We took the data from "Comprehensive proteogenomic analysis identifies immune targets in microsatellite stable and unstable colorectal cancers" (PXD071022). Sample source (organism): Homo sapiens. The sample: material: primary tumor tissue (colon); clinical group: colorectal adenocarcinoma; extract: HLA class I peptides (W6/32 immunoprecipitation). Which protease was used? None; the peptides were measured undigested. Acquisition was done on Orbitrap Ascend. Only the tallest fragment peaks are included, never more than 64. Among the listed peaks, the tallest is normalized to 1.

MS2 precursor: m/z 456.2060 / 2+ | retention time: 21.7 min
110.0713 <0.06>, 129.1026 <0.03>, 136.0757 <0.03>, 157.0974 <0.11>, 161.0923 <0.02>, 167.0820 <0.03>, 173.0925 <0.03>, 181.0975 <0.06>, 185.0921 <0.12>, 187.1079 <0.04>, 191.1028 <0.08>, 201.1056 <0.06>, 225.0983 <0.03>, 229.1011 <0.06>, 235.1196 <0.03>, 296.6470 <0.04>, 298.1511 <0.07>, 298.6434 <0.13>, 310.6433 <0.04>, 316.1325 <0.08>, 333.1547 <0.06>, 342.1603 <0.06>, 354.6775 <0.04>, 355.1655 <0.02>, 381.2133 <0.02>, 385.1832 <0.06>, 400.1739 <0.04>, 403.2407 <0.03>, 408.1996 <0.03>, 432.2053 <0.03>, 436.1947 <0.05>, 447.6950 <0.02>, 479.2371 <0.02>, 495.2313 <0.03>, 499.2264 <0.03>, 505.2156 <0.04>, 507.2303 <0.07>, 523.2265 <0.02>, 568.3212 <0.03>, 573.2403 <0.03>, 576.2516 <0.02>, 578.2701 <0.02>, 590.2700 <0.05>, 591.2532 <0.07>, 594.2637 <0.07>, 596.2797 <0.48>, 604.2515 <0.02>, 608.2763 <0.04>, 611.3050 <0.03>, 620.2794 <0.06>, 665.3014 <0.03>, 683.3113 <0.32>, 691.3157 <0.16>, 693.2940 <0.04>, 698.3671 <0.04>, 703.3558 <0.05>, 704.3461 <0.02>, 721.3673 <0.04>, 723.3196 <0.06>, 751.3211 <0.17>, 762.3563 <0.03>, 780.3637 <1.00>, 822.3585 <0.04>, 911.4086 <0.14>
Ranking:
  MPSPNSHAA	near certain, 99%
Modified residues: none
Formula: C37H58N12O13S
Monoisotopic mass: 910.3967 Da
Mass error: +0.8 ppm
Explained intensity: 70%
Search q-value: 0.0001
From protein: Transcription factor 20 (TCF20, Q9UGU0)
Protein's organism: Homo sapiens
Precursor neutral mass: 910.397 Da
Order not shown by the fragments: none
Ions assigned: 110.0713 imm. H | 157.0974 int(PS-CO) | 161.0923 y2 | 167.0820 int(PS-H2O) | 185.0921 int(PS) | 201.1056 a2 | 225.0983 int(SH) | 229.1011 b2 | 298.1511 y3 | 298.6434 y6^2 | 316.1325 b3 | 333.1547 y7-H2O^2 | 342.1603 y7^2 | 385.1832 y4 | 436.1947 int(PNSH) | 447.6950 precursor-NH3^2 | 499.2264 y5 | 507.2303 int(PNSHA) | 578.2701 y6-H2O | 596.2797 y6 | 620.2794 int(PSPNSH) | 665.3014 y7-H2O | 683.3113 y7 | 751.3211 b7 | 762.3563 y8-H2O | 780.3637 y8 | 822.3585 b8 | 911.4086 precursor